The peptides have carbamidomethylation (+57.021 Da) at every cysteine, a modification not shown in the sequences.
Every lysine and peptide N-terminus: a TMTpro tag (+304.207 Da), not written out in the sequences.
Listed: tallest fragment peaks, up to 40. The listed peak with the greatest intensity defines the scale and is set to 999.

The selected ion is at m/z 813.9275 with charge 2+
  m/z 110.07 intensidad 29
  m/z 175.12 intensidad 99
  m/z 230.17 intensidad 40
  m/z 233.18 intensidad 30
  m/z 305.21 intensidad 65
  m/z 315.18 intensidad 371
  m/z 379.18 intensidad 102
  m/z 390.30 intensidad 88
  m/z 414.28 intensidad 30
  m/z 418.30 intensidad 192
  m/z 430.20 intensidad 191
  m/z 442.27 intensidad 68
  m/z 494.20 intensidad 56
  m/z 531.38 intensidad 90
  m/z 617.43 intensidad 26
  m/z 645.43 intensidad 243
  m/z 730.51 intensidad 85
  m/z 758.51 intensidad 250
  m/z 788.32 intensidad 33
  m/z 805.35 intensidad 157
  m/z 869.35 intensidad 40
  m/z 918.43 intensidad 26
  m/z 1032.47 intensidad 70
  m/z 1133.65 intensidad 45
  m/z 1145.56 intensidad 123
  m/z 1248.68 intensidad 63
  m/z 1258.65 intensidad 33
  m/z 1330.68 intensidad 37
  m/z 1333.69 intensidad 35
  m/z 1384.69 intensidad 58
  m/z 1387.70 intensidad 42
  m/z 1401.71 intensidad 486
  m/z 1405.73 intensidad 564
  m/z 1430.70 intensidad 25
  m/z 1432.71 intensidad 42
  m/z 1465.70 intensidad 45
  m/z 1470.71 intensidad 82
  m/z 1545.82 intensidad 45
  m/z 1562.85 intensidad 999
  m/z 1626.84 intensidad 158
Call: LLNIPYDDGM(ox)R [0.99]
Elemental formula: C65[13C]7H116N16[15N]2O22S
Precursor mass error: -0.2 ppm
Explained intensity: 48%
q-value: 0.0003
Protein's organism: Python bivittatus
Measured neutral mass: 1625.840 Da
Order not fixed by the main ion series: P5-D7, G9-M10
Fragment assignments: 315.18 = y3-CH4SO | 758.51 = b4 | 645.43 = b3 | 418.30 = b1 | 430.20 = y4-CH4SO | 1626.84 = p | 805.35 = y7-CH4SO | 1145.56 = y10-CH4SO | 379.18 = y3 | 175.12 = y1 | 531.38 = b2 | 390.30 = a1 | 730.51 = a4 | 1032.47 = y9-CH4SO | 305.21 = tag ion | 1248.68 = b8 | 494.20 = y4 | 1133.65 = b7 | 869.35 = y7 | 617.43 = a3 | 918.43 = y8-CH4SO

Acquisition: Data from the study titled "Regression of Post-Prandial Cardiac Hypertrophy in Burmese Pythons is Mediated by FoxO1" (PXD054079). The sample comes from Python bivittatus. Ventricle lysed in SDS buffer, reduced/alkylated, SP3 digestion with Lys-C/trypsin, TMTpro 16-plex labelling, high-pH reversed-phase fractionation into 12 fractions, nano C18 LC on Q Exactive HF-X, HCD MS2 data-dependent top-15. Experimental condition: material: heart ventricle tissue; mixed: pooled feeding timepoints (TMT multiplex). Protease used: trypsin. Mass spectrometer: Q Exactive HF-X. Fragment m/z values are singly charged equivalents where a charge could be assigned, and as recorded otherwise.